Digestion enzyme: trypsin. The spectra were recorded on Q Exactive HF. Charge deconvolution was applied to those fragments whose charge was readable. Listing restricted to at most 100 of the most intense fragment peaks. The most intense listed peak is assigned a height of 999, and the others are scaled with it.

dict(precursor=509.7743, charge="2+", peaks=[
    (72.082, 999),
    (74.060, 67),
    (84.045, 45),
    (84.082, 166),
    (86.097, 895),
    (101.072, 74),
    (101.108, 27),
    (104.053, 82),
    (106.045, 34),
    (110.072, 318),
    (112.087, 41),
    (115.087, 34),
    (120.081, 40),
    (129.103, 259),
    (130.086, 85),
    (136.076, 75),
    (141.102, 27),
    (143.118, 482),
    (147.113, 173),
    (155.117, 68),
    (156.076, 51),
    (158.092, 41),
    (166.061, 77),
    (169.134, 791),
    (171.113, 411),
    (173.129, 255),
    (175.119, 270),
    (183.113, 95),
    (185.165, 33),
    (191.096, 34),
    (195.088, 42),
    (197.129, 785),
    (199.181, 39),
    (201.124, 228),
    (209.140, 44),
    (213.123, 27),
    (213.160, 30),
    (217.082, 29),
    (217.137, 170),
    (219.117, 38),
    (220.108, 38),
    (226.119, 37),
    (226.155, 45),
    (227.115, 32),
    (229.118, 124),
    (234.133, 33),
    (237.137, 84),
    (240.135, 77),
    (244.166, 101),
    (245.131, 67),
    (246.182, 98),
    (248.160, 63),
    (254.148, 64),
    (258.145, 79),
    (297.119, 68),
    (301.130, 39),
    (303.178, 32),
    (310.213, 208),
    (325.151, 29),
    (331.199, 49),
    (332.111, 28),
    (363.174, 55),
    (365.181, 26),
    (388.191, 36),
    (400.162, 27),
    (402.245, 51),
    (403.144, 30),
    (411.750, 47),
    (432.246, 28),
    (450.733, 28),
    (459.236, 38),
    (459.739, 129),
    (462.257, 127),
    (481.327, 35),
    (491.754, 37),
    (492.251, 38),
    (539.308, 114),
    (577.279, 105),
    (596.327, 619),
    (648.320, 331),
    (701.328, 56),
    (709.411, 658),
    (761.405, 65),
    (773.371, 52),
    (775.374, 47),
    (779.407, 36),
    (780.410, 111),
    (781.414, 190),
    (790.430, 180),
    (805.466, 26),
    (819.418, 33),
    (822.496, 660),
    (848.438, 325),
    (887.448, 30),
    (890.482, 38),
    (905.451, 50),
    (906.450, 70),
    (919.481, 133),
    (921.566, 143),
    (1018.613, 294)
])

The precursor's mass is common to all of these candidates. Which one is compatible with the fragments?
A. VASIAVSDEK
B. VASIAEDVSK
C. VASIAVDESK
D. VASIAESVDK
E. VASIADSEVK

Answer: E
b and y ions matched to peaks: 8 for A, 8 for B, 8 for C, 8 for D and 11 for E.

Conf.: 99%
Fragment annotation: 147.11 is y1, 246.18 is y2, 462.26 is y4, 577.28 is y5, 648.32 is y6, 761.41 is y7, 848.44 is y8, 919.48 is y9, 171.11 is b2, 258.15 is b3, 773.37 is b8, 129.10 is y1-H2O, 130.09 is y1-NH3, 240.14 is b3-H2O, 143.12 is a2, 332.11 is DSE internal, 403.14 is ADSE internal, 72.08 is imm(V), 84.05 is imm(E-H2O), 84.08 is imm(K-NH3), 86.10 is imm(L/I), 101.11 is imm(K)